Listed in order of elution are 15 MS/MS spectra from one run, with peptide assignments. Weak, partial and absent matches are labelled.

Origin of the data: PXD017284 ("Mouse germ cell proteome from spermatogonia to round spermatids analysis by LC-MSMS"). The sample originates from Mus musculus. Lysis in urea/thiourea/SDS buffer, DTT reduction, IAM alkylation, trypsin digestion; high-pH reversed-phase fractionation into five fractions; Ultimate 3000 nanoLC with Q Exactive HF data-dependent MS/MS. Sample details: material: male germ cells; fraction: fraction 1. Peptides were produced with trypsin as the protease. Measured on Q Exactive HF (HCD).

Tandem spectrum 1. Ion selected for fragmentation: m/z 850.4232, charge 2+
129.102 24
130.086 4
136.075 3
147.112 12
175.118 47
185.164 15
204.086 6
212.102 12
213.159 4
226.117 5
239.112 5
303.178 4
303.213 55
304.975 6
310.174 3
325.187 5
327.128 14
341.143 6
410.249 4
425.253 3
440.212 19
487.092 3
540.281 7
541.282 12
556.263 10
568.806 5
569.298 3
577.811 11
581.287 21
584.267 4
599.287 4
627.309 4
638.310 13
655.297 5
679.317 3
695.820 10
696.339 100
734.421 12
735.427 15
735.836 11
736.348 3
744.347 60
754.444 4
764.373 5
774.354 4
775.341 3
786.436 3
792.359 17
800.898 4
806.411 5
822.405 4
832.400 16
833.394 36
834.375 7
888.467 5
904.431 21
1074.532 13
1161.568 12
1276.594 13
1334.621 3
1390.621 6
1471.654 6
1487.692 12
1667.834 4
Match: VLPNN[Deamidated]SGIAHPGHTER (prob. 85%) or VLPN[Deamidated]NSGIAHPGHTER (prob. 15%)
Localization is not certain.
Modified residues: deamidation on N5; Share of listed intensity explained: 58%
Fragment ions, taking the likeliest candidate: 696.339 (y6); 744.347 (y14++); 175.118 (y1); 833.394 (y7); 904.431 (y8); 581.287 (y11++); 440.212 (int(LPNN[Deamidated])); 185.164 (a2); 327.128 (int(PNN[Deamidated])); 1074.532 (y10); 1276.594 (y12); 1161.568 (y11); 212.102 (int(PN)); 1487.692 (y14); 735.836 (y14-NH3++); 695.820 (y13++); 1390.621 (y13); 325.187 (int(LPN)); 239.112 (int(HT)); 584.267 (int(PNN[Deamidated]SGI)); 213.159 (b2); 599.287 (y5); 800.898 (y15++); 679.317 (y6-NH3)

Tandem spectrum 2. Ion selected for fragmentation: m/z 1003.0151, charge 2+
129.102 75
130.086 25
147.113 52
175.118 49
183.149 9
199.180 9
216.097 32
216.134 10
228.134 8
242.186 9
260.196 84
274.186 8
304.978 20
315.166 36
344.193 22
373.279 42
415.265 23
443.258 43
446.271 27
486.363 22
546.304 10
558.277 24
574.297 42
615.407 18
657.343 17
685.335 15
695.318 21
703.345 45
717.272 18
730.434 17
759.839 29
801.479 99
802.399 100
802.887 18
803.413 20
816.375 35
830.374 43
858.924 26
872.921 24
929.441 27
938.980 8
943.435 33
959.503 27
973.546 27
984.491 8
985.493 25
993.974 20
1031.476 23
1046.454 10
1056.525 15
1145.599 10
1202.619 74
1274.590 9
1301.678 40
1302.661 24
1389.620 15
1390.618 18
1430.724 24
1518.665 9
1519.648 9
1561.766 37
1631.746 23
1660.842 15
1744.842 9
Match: KSQVMEVGGDKDDEIILK at M+1 (prob. 99%)
Modified residues: none; Share of listed intensity explained: 66%
Fragment ions: 802.399 (b7); 260.196 (y2); 129.102 (y1-H2O); 1202.619 (y11); 147.113 (y1); 703.345 (b6); 443.258 (b4); 574.297 (b5); 373.279 (y3); 1301.678 (y12); 1561.766 (y14); 315.166 (int(SQV)); 816.375 (b15++); 216.097 (int(SQ)); 759.839 (b14++); 973.546 (y8); 130.086 (y1-NH3); 1430.724 (y13); 872.921 (b16++); 1631.746 (b15); 415.265 (a4); 1031.476 (b10); 344.193 (b3); 486.363 (y4); 695.318 (b13++); 615.407 (y5); 1390.618 (b13 13C); 730.434 (y6); 1389.620 (b13); 685.335 (b6-H2O); 1660.842 (y15); 546.304 (a5); 1145.599 (y10); 216.134 (b2); 1518.665 (b14); 1744.842 (b16); 1274.590 (b12); 242.186 (y2-H2O); 228.134 (int(QV))

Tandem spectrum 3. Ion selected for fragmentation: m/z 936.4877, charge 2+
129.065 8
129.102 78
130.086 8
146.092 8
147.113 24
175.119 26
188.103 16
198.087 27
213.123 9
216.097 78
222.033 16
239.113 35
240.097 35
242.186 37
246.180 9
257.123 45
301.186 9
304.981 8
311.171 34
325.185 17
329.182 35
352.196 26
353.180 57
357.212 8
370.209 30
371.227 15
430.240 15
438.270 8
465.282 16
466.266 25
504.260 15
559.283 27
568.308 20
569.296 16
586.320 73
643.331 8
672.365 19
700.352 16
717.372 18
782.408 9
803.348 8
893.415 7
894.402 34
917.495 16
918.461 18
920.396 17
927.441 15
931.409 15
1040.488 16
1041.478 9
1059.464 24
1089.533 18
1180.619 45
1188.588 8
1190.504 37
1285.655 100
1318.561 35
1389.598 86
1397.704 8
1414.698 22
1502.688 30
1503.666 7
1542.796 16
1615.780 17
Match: NTLKEPVGDSINVEEVK at M+1 (prob. 99%)
Modified residues: none; Share of listed intensity explained: 43%
Fragment ions: 1285.655 (y12); 129.102 (y1-H2O); 216.097 (b2); 586.320 (b5); 329.182 (b3); 311.171 (b3-H2O); 198.087 (b2-H2O); 147.113 (y1); 1414.698 (y13); 568.308 (b5-H2O); 1089.533 (y10); 717.372 (y6); 569.296 (b5-NH3); 188.103 (a2); 1542.796 (y14); 700.352 (y6-NH3); 917.495 (y8); 371.227 (int(LKE)); 504.260 (y4); 246.180 (y2); 301.186 (a3); 130.086 (y1-NH3); 1188.588 (y11); 643.331 (y12++); 357.212 (y3-H2O)

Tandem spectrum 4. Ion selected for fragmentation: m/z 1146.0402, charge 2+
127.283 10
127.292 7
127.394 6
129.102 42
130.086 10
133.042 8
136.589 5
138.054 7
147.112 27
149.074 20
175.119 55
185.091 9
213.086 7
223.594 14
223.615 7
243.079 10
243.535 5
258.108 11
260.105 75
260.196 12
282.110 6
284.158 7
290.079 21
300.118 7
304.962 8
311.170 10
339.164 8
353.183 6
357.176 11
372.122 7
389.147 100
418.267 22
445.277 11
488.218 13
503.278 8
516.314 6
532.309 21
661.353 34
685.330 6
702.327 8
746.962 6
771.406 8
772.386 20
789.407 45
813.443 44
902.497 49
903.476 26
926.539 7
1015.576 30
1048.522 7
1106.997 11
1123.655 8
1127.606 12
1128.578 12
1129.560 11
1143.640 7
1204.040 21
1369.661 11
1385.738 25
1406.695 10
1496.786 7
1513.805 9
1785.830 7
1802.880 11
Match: MQEVC[Carbamidomethyl]EQNQQLLQENSAIK at M+1 (prob. 99%)
Modified residues: carbamidomethylation on C5; Share of listed intensity explained: 61%
Fragment ions: 389.147 (b3); 260.105 (b2); 902.497 (y8); 789.407 (y7); 129.102 (y1-H2O); 661.353 (y6); 1015.576 (y9); 147.112 (y1); 1385.738 (y12); 418.267 (y4); 290.079 (int(C[Carbamidomethyl]E)); 532.309 (y5); 772.386 (y7-NH3); 488.218 (b4); 260.196 (y2); 258.108 (int(QE)); 357.176 (int(QEV)); 1802.880 (y15); 243.079 (b2-NH3); 130.086 (y1-NH3); 1513.805 (y13); 133.042 (imm C(cam)); 771.406 (y7-H2O); 339.164 (int(QEV-H2O)); 1496.786 (y13-NH3); 1143.640 (y10); 372.122 (b3-NH3); 1785.830 (y15-NH3)

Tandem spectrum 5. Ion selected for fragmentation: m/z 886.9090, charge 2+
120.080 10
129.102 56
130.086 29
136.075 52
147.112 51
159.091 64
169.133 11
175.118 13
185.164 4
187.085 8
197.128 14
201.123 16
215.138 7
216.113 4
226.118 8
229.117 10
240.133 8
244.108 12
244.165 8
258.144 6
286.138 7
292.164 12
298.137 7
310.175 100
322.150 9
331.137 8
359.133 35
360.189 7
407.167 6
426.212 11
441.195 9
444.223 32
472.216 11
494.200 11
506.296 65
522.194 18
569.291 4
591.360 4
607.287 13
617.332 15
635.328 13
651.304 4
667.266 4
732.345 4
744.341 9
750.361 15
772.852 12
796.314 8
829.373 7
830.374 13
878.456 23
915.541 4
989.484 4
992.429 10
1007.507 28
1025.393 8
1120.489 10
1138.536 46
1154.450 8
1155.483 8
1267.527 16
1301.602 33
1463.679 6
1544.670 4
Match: LN[Deamidated]GWYMEKDEPVYK (prob. 99%)
Modified residues: deamidation on N2; Share of listed intensity explained: 80%
Fragment ions: 310.175 (y2); 506.296 (y4); 159.091 (imm W); 129.102 (y1-H2O); 136.075 (imm Y); 147.112 (y1); 1138.536 (y9); 359.133 (int(N[Deamidated]GW)); 1301.602 (y10); 444.223 (a4); 130.086 (y1-NH3); 1007.507 (y8); 878.456 (y7); 522.194 (int(N[Deamidated]GWY)); 1267.527 (b10); 201.123 (a2); 750.361 (y6); 617.332 (y5-H2O); 197.128 (int(PV)); 635.328 (y5); 830.374 (y13++); 244.108 (int(GW)); 772.852 (y12++); 292.164 (y2-H2O); 169.133 (int(PV-CO)); 472.216 (b4); 229.117 (b2); 744.341 (y11++); 441.195 (int(DEPV)); 286.138 (b3); 360.189 (int(PVY)); 258.144 (a3); 407.167 (int(GWY)); 989.484 (y8-H2O); 216.113 (int(GW-CO)); 651.304 (y10++); 732.345 (y6-H2O)

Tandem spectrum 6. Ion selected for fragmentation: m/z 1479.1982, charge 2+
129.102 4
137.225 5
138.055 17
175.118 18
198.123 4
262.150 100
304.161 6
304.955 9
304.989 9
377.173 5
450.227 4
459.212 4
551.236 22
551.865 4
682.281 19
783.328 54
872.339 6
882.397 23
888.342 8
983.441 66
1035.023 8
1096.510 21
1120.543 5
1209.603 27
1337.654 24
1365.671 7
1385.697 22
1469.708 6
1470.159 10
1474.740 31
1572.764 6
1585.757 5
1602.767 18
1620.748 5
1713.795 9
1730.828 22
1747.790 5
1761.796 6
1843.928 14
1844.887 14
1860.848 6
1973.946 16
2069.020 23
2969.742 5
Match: LTEDEEGNPQLQQHQLITVTMSSDSR at M+1 (prob. 99%)
Modified residues: none; Share of listed intensity explained: 81%
Fragment ions: 262.150 (y2); 983.441 (y9); 783.328 (y7); 1474.740 (y13); 1209.603 (y11); 1337.654 (y12); 882.397 (y8); 2069.020 (y18); 551.236 (y5); 1730.828 (y15); 1096.510 (y10); 682.281 (y6); 1602.767 (y14); 175.118 (y1); 1973.946 (b17); 1843.928 (y16); 1470.159 (prec-NH3++); 1713.795 (y15-NH3); 888.342 (b8); 1035.023 (y18++); 1860.848 (b16); 1469.708 (prec-H2O++); 1585.757 (y14-NH3); 1120.543 (y20++); 1747.790 (b15); 377.173 (y3); 459.212 (b4)

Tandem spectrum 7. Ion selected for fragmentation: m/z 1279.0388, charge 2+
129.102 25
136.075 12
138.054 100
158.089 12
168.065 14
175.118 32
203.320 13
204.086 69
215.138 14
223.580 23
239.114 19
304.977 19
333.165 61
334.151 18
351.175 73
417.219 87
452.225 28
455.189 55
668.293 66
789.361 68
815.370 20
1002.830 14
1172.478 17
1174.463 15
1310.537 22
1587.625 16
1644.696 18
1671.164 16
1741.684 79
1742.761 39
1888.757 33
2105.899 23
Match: NVHTTDFPGNYAGYDDAWDQNR at M+1 (prob. 90%)
Modified residues: none; Share of listed intensity explained: 56%
Fragment ions: 417.219 (y3); 351.175 (b3); 789.361 (y6); 668.293 (b6); 333.165 (b3-H2O); 455.189 (int(HTTD)); 1888.757 (y16); 175.118 (y1); 452.225 (b4); 1310.537 (y11); 815.370 (b7); 239.114 (int(HT)); 1644.696 (y14); 334.151 (b3-NH3); 1587.625 (y13); 136.075 (imm Y)

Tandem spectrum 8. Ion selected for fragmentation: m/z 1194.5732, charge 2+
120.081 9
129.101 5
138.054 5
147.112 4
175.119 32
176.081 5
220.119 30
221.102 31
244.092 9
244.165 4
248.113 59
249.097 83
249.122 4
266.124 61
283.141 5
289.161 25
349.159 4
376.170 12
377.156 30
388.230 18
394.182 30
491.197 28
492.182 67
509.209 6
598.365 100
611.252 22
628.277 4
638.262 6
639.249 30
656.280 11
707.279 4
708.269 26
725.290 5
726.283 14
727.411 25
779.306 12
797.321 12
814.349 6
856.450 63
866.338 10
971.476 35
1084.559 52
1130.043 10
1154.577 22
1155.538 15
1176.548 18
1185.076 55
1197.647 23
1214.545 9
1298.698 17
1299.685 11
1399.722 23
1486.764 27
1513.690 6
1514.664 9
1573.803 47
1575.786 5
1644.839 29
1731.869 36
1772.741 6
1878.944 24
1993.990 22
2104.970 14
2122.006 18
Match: QHQDFSASSTTILDEEPIVNR at M+1 (prob. 99%)
Modified residues: none; Share of listed intensity explained: 78%
Fragment ions: 598.365 (y5); 249.097 (b2-NH3); 492.182 (b4-NH3); 856.450 (y7); 266.124 (b2); 248.113 (b2-H2O); 1185.076 (prec-H2O++); 1084.559 (y9); 1573.803 (y14); 1731.869 (y16); 971.476 (y8); 175.119 (y1); 639.249 (b5-NH3); 394.182 (b3); 377.156 (b3-NH3); 1644.839 (y15); 491.197 (b4-H2O); 1486.764 (y13); 727.411 (y6); 289.161 (y2); 1878.944 (y17); 1197.647 (y10); 2122.006 (y19); 388.230 (y3); 1298.698 (y11); 726.283 (b6-NH3); 797.321 (b7-NH3); 376.170 (b3-H2O); 656.280 (b5); 1130.043 (y20++); 1514.664 (b14-NH3); 244.092 (int(QD)); 120.081 (imm F); 509.209 (b4); 1772.741 (b16-NH3); 1513.690 (b14-H2O); 814.349 (b7); 638.262 (b5-H2O); 725.290 (b6-H2O)

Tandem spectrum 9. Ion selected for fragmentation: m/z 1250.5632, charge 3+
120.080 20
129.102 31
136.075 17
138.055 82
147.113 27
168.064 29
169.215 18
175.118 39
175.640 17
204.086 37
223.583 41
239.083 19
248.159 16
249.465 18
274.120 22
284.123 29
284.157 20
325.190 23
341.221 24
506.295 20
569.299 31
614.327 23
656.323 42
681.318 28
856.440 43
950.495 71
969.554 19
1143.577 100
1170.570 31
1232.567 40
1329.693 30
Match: SPVQEASSATDTDTNSQEDPADTASVSSLSLSTGYTK at M+2 (prob. 60%)
Fragment ions: 1143.577 (y11); 856.440 (y8); 656.323 (y6); 129.102 (y1-H2O); 569.299 (y5); 1329.693 (y13); 284.123 (int(DPA)); 681.318 (b7-H2O); 147.113 (y1); 284.157 (b3); 136.075 (imm Y); 248.159 (y2)

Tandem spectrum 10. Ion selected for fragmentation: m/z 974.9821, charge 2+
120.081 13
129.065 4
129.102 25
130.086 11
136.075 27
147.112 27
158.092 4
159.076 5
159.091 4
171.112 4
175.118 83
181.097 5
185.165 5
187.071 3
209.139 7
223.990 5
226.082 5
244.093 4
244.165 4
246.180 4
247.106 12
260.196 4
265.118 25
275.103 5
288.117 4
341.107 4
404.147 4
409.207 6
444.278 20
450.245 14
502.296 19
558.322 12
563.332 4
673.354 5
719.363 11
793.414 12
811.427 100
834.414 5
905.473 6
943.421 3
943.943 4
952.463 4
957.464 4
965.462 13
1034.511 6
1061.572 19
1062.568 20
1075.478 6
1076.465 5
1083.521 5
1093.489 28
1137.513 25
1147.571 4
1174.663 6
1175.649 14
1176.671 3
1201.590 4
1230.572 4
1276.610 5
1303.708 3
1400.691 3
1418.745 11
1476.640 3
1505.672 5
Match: KGFSEGLWEIEN[Deamidated]NPTVK (prob. 98%)
Modified residues: deamidation on N12; Share of listed intensity explained: 21%
Fragment ions: 147.112 (y1); 129.102 (y1-H2O); 444.278 (y4); 120.081 (imm F); 558.322 (y5); 130.086 (y1-NH3); 719.363 (b7); 673.354 (y6); 1276.610 (b11); 1505.672 (b13); 159.091 (imm W); 1147.571 (b10); 246.180 (y2); 1230.572 (y10); 1400.691 (y12)

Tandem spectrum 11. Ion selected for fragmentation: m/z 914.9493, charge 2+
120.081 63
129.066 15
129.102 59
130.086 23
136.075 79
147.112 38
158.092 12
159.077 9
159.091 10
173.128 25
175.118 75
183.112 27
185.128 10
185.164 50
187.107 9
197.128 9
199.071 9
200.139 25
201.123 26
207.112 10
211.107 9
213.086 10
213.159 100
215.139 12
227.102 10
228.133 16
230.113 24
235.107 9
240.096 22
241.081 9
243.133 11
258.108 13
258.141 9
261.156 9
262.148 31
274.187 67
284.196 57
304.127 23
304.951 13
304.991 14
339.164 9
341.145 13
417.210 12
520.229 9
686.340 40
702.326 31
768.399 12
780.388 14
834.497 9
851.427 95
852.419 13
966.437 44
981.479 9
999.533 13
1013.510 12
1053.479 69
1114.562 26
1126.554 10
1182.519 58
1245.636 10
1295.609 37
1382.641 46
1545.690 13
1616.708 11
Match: VLAYSIESN[Deamidated]AFIEESR (prob. 98%)
Modified residues: deamidation on N9; Share of listed intensity explained: 59%
Fragment ions: 213.159 (b2); 851.427 (y7); 136.075 (imm Y); 175.118 (y1); 1053.479 (y9); 120.081 (imm F); 1182.519 (y10); 284.196 (b3); 185.164 (a2); 1382.641 (y12); 966.437 (y8); 1295.609 (y11); 262.148 (y2); 183.112 (int(SI-H2O)); 201.123 (int(SI)); 173.128 (int(SI-CO)); 780.388 (y6); 1545.690 (y13); 158.092 (y1-NH3); 215.139 (int(IE-CO)); 243.133 (int(IE)); 207.112 (int(AY-CO)); 185.128 (int(LA)); 520.229 (y4); 235.107 (int(AY))

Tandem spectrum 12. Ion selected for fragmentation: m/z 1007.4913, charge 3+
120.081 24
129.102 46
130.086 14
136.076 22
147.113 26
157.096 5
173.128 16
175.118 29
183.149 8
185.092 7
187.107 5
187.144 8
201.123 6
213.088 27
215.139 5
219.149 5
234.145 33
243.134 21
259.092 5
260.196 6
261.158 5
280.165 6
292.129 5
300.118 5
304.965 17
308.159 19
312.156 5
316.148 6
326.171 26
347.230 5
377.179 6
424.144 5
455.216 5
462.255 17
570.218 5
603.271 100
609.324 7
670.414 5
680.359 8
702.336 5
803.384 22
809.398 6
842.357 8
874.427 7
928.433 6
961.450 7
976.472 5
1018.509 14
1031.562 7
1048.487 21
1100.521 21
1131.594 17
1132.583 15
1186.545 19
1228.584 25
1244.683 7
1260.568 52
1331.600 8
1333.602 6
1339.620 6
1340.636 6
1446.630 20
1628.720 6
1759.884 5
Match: KVFIEETGNLIETVDAPDSSATVPESDR at M+1 (prob. 99%)
Modified residues: none; Share of listed intensity explained: 58%
Fragment ions: 603.271 (y5); 1260.568 (y12); 175.118 (y1); 213.088 (int(PD)); 326.171 (int(VPE)); 120.081 (imm F); 803.384 (y7); 1048.487 (y10); 1100.521 (b21-NH3++); 243.134 (int(IE)); 1446.630 (y14); 308.159 (int(VPE-H2O)); 1131.594 (b10); 173.128 (int(TV-CO)); 1018.509 (b9); 1331.600 (y13); 185.092 (int(PD-CO)); 874.427 (y8); 1244.683 (b11); 961.450 (y9); 201.123 (int(TV)); 1628.720 (y16-H2O); 377.179 (y3); 316.148 (int(TVD)); 261.158 (int(FI)); 702.336 (y6); 1759.884 (b16); 215.139 (int(IE-CO)); 259.092 (int(EE)); 300.118 (int(PDS))

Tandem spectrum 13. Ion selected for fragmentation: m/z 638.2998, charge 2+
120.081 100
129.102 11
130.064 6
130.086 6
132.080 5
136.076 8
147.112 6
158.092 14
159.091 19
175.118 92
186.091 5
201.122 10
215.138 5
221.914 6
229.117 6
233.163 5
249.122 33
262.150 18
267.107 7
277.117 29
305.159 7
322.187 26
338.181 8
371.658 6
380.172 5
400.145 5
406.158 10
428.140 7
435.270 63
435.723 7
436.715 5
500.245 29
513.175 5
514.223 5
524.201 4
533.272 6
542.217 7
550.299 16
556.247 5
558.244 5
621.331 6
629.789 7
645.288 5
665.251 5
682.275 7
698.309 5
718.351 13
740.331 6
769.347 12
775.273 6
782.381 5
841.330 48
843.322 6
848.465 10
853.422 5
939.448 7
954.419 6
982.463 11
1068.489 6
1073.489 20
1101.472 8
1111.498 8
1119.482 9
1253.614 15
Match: unknown

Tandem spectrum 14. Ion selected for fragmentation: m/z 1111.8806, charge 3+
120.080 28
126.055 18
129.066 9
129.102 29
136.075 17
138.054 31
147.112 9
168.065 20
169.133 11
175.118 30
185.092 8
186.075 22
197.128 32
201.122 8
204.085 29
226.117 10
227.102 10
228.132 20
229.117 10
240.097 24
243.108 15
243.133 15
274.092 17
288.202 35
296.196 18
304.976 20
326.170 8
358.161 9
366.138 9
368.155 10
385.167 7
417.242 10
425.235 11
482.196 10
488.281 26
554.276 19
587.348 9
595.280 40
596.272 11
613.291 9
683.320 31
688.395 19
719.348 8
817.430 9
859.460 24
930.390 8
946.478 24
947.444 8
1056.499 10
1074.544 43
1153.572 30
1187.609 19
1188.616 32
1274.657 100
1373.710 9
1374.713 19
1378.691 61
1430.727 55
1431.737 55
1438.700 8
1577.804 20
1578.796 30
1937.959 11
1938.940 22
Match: EQQNLVPVVEEEPEFSVPQPSLHDLTQDK at M+2 (prob. 60%)
Fragment ions: 1378.691 (y12); 595.280 (b5-H2O); 1153.572 (y10); 129.102 (y1-H2O); 120.080 (imm F); 240.097 (b2-H2O); 596.272 (b5-NH3); 1937.959 (y17); 482.196 (b4-H2O); 368.155 (b3-H2O); 147.112 (y1); 613.291 (b5); 719.348 (y6)

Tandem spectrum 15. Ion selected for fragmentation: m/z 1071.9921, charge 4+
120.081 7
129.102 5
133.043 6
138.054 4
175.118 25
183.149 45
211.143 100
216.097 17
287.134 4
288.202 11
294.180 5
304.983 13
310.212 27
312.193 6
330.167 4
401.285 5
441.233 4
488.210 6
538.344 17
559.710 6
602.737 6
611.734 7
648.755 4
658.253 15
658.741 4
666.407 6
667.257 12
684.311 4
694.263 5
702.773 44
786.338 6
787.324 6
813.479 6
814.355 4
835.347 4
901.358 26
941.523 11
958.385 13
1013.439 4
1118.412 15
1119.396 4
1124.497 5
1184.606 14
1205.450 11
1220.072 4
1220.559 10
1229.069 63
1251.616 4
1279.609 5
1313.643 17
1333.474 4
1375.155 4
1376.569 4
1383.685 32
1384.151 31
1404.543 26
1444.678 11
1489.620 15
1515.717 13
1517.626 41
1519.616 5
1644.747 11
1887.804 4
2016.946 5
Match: AANDREEDGC[Carbamidomethyl]SQAIPLVPLTEENEEAMENEQFQHLLR at M+2 (prob. 98%)
Modified residues: carbamidomethylation on C10; Share of listed intensity explained: 82%
Fragment ions: 211.143 (int(IP)); 1229.069 (y20++); 183.149 (int(IP-CO)); 702.773 (b13++); 1517.626 (b14); 1383.685 (y23++); 310.212 (int(PLV)); 901.358 (b8); 1404.543 (b13); 175.118 (y1); 538.344 (y4); 216.097 (int(SQ)); 1313.643 (y10); 1118.412 (b10); 1489.620 (a14); 658.253 (b12-H2O++); 1184.606 (y9); 1515.717 (y12); 958.385 (b9); 667.257 (b12++); 941.523 (y7); 288.202 (y2); 1444.678 (y11); 1205.450 (b11); 1220.559 (y20-NH3++); 120.081 (imm F); 786.338 (b7); 666.407 (y5); 133.043 (imm C(cam)); 559.710 (b10++); 312.193 (int(PLT)); 813.479 (y6); 401.285 (y3); 694.263 (b13-NH3++); 294.180 (int(PLT-H2O)); 287.134 (int(SQA)); 1220.072 (y20-H2O++); 441.233 (int(PLTE)); 658.741 (b12-NH3++); 1375.155 (y23-NH3++)